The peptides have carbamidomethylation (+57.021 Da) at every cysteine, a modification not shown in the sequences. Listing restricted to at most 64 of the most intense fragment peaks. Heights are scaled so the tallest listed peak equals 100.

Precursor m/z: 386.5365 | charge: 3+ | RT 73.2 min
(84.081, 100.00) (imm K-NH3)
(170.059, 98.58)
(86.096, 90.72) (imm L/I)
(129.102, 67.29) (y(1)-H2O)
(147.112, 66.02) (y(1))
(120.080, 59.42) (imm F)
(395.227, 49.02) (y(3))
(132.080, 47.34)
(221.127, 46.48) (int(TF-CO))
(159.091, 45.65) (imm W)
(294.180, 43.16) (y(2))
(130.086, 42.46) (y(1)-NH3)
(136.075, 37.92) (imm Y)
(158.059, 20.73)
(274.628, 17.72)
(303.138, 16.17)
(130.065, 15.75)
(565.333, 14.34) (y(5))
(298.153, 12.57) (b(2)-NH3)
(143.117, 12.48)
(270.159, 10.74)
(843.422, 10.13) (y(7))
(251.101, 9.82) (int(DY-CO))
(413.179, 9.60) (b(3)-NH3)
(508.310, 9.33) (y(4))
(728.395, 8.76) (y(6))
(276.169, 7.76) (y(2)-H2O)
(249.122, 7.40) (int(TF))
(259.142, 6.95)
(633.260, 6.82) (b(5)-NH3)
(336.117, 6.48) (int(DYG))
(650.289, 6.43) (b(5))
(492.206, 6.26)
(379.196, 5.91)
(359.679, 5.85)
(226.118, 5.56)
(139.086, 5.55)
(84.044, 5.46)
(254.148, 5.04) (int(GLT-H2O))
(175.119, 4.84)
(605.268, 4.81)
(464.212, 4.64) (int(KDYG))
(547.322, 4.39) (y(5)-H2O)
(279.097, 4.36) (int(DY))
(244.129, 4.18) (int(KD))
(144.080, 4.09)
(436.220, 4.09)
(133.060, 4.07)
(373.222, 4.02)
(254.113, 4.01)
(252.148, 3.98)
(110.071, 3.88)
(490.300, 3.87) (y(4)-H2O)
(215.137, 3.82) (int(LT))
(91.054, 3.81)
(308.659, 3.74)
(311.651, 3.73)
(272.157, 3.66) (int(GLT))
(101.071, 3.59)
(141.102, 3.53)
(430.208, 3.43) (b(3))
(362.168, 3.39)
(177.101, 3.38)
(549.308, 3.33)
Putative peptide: WKDYGLTFK
ID confidence: 99%
Lower-ranked matches: none
Formula: C57H80N12O14
Intensity explained: 70%
Measured neutral mass: 1156.588 Da

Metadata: The specimen is from Mytilus edulis. Sample conditions: material: digestive gland mitochondria; extract: phosphoprotein enrichment; treatment: hypoxia-reoxygenation (10 min anoxia, 15 min reoxygenation). Protease for the digest: trypsin. MS/MS acquired on Q Exactive.